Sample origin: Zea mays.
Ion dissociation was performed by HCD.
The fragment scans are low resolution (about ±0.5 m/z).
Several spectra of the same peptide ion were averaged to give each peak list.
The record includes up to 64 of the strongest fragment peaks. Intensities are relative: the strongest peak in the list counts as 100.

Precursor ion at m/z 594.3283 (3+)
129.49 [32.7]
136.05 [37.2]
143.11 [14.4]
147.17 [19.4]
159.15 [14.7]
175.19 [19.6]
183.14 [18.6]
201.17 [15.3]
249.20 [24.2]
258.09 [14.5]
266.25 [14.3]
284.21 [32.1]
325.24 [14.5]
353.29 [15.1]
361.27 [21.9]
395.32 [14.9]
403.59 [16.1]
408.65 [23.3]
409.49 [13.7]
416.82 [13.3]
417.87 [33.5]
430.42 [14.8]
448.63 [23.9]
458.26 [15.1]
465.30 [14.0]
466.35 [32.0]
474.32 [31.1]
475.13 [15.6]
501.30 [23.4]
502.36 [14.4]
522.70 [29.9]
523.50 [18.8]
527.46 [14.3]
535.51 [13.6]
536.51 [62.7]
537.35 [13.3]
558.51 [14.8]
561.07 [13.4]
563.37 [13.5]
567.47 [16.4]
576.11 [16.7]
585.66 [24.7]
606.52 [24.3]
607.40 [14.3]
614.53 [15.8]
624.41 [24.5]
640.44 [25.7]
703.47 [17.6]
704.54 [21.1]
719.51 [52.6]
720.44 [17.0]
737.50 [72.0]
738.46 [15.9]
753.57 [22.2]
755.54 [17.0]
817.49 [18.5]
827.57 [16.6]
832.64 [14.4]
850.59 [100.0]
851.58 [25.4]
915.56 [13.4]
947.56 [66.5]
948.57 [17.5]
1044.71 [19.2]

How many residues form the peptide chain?
Peptide length = 16 residues.

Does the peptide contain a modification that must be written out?
Negative.

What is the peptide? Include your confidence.
ISQHLSAPPPINLEHK
ID confidence: high

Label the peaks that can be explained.
850.59 -> y7+, 737.50 -> b7+, 947.56 -> y8+, 719.51 -> b7-H2O+, 417.87 -> b8++, 284.21 -> y2+, 466.35 -> b4+ or b9++, 474.32 -> y8++, 640.44 -> y5+, 851.58 -> y7+ isotope, 753.57 -> y6+, 147.17 -> y1+, 1044.71 -> y9+, 948.57 -> y8+ isotope, 738.46 -> b7+ isotope, 201.17 -> b2+, 395.32 -> y3-H2O+, 558.51 -> y10++, 266.25 -> y2-H2O+